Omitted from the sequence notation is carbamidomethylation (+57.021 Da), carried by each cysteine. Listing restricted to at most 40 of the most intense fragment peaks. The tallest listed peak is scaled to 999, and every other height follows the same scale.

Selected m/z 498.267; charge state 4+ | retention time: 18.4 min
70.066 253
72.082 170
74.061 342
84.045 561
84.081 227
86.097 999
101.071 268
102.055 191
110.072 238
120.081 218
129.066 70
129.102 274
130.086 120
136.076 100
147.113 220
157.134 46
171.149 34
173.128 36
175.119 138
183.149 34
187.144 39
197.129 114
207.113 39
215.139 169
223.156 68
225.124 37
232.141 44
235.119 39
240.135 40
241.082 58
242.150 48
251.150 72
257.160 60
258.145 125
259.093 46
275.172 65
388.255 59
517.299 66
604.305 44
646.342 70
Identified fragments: [(147.113, "y1 +K"), (74.061, "y1 2+"), (275.172, "y2 +Q"), (388.255, "y3 +L"), (517.299, "y4 +E"), (646.342, "y5 +E"), (129.102, "y1-H2O"), (130.086, "y1-NH3"), (257.160, "y2-H2O"), (258.145, "y2-NH3"), (84.045, "Imm-E-H2O"), (84.081, "Imm-K-NH3"), (86.097, "Imm-L/I"), (101.071, "Imm-Q"), (102.055, "Imm-E")]
Best candidate: SGTRKEELLTTQEELQK, probability 0.90
Mods: none
Elemental formula: C83H144N24O32
Calculated monoisotopic mass: 1989.0378 Da
Share of listed intensity explained: 62%
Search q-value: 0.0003
Order taken from the database: S1-Q12

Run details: The protease used was trypsin. Spectra were acquired on Q Exactive HF.